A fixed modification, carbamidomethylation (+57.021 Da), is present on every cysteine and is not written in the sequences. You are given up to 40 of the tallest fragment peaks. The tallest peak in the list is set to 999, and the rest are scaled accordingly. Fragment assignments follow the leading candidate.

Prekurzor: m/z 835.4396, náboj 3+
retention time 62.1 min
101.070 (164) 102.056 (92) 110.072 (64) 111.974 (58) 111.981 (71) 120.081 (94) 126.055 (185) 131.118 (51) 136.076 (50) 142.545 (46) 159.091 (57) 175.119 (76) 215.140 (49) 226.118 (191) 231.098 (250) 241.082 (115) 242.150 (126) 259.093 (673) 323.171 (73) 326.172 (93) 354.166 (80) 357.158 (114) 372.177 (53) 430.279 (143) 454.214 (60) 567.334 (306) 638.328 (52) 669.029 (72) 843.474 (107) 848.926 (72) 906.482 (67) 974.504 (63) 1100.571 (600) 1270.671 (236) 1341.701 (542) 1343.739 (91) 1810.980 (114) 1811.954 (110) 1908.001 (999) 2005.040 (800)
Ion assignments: {"imm. Q": 101.07, "a1+": 102.06, "imm. H": 110.07, "imm. Y": 136.08, "y1+": 175.12, "int(QP)": 226.12, "a2+": 231.10, "b2-H2O+": 241.08, "int(IQ)": 242.15, "b2+": 259.09, "int(QPP)": 323.17, "b3-H2O+": 354.17, "int(PQM)": 357.16, "b3+": 372.18, "y4+": 430.28, "y5+": 567.33, "int(PPQMIA)": 638.33, "y7+": 843.47, "y16-NH3++": 848.93, "y10+": 1100.57, "y12+": 1270.67, "y13+": 1341.70, "y17+": 1810.98, "y18+": 1908.00, "y19+": 2005.04}
Call: EEIQPPPQMIAGIGAEYIHGVVR
Match confidence: 0.99
PTMs: none
Formula: C112H178N30O33S
Precursor mass error: +3.0 ppm
Explained intensity: 84%
Bonds covered: 12 of 22
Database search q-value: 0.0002
Measured neutral mass: 2503.297 Da
Order taken from the database: P7-I10, G12-I13, G14-E16, Y17-I18, G20-V22

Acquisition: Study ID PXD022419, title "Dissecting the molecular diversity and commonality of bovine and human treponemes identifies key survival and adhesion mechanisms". Sample details: organism: Treponema pedis; material: cell pellet. enzyme=trypsin. The peptides were measured on Q Exactive.